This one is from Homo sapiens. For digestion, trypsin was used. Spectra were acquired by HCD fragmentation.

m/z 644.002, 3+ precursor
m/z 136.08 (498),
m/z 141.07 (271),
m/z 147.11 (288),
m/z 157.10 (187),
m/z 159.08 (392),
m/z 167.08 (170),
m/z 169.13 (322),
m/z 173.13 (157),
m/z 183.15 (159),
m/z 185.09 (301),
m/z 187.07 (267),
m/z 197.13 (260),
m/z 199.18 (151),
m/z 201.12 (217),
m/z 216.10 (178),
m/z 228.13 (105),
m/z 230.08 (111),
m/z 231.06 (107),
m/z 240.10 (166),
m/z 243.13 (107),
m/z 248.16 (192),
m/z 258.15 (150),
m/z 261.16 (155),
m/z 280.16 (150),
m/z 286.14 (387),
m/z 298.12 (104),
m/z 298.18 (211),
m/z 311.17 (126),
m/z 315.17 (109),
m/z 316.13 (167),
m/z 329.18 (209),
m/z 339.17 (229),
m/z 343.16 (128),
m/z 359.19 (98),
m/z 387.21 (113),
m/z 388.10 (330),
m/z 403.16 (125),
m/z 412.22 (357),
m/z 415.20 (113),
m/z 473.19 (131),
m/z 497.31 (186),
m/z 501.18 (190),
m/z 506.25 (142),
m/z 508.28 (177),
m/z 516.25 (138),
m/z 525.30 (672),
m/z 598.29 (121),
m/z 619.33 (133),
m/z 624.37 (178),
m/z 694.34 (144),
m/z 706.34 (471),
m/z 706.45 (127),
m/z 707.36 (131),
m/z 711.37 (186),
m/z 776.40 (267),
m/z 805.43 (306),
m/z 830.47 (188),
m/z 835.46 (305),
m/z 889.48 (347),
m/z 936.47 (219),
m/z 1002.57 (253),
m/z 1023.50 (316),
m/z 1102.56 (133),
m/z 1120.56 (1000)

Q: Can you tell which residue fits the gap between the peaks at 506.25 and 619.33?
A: The gap equals 113.08 and corresponds to leucine or isoleucine (L/I), which has a residue mass of 113.08.

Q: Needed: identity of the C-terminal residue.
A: Lysine, i.e. K.

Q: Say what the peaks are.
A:
147.11	y1
248.16	y2
506.25	y4
619.33	y5
805.43	y7
936.47	y8
1023.50	y9
1120.56	y10
187.07	b2
598.29	b6
711.37	b7
359.19	y3-H2O
1102.56	y10-H2O
694.34	b7-NH3
889.48	b9-H2O
159.08	a2
280.16	int. PVT-H2O
298.12	int. PSM-H2O
298.18	int. PVT
311.17	int. TNL-H2O
315.17	int. VTN
316.13	int. PSM
329.18	int. TNL
412.22	int. PVTN
415.20	int. VPSM
525.30	int. PVTNL
624.37	int. PVTNLV

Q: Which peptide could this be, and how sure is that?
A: GEPVTNLVPSMVSLEETK
Confidence: 98%

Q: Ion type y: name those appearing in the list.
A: y1, y2, y4, y5, y7, y8, y9 and y10.